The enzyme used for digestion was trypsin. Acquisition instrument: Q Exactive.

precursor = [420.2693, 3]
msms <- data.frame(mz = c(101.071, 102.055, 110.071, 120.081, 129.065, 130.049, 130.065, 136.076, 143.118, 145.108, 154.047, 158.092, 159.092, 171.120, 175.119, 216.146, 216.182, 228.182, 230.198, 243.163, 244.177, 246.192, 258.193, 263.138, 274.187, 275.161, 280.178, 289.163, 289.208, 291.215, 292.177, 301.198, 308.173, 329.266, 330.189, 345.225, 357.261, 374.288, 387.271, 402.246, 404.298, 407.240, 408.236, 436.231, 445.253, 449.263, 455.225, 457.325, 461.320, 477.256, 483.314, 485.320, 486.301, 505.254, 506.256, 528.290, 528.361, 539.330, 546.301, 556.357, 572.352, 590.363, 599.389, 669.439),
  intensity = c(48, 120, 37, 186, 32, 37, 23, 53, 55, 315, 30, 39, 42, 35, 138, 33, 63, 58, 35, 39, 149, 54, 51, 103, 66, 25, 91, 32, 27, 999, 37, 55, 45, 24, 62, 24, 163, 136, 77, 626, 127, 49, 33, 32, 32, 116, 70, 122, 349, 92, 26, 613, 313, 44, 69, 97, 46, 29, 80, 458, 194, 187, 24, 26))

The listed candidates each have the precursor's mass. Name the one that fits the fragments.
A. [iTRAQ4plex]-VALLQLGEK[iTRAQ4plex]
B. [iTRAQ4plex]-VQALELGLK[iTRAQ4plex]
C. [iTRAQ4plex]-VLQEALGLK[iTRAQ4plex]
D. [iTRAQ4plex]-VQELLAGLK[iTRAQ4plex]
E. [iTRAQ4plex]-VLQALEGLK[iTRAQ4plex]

The answer is [iTRAQ4plex]-VLQALEGLK[iTRAQ4plex], option E. Count of matched b and y ions: 4 for A, 5 for B, 6 for C, 4 for D and 9 for E.

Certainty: high
Explained peaks:
101.07	Q immonium
102.06	E immonium
145.11	cleaved tag
216.18	a1
244.18	b1
274.19	y1-17
291.22	y1
329.27	a2
357.26	b2
387.27	y2-17
404.30	y2
457.33	a3
461.32	y3
485.32	b3
528.36	a4
539.33	b4-17
556.36	b4
572.35	y4-18
590.36	y4
669.44	b5